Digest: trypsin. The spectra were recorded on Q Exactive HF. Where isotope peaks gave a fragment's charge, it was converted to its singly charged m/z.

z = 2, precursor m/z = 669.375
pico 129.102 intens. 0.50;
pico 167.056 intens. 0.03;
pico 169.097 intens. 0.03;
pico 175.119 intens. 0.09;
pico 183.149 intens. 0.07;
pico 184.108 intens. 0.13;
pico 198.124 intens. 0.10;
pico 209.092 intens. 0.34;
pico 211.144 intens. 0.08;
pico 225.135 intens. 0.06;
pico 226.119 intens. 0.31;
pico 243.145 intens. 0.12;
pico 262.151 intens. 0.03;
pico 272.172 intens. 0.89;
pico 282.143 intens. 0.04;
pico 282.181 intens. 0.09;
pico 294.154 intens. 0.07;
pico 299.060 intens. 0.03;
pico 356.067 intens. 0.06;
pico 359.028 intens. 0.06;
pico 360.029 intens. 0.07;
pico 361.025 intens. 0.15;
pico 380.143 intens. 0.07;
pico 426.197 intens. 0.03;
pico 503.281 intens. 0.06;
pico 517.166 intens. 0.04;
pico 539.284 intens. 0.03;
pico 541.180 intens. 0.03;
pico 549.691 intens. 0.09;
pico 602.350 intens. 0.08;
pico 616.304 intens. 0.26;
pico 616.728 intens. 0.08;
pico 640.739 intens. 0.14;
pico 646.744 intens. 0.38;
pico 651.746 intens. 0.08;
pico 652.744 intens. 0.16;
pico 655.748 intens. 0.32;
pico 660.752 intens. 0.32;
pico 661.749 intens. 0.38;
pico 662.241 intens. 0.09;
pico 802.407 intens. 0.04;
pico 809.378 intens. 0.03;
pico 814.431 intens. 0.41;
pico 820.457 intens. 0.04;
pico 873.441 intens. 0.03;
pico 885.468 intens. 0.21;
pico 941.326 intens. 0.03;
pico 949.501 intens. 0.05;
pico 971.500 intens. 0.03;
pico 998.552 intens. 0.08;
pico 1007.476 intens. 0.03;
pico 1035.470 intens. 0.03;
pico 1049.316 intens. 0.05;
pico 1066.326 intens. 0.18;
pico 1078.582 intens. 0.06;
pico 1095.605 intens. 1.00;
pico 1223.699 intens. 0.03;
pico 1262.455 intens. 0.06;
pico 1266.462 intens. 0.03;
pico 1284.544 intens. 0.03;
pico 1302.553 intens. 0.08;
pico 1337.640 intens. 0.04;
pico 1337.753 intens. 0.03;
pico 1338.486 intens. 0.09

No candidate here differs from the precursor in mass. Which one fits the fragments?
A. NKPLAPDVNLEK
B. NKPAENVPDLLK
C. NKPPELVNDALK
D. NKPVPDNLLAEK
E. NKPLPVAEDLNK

It's A: NKPLAPDVNLEK. b and y ions that find a matching peak: 9 for A, 4 for B, 4 for C, 4 for D and 5 for E.

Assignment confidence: very high
Annotated peaks: {"y4": 503.281, "y5": 602.350, "y7": 814.431, "y8": 885.468, "y9": 998.552, "y10": 1095.605, "y11": 1223.699, "b2": 243.145, "b9": 949.501, "y1-H2O": 129.102, "y10-NH3": 1078.582, "b2-H2O": 225.135, "b2-NH3": 226.119, "int(PLA)": 282.181, "int(PDVN)": 426.197, "int(PDVNL)": 539.284}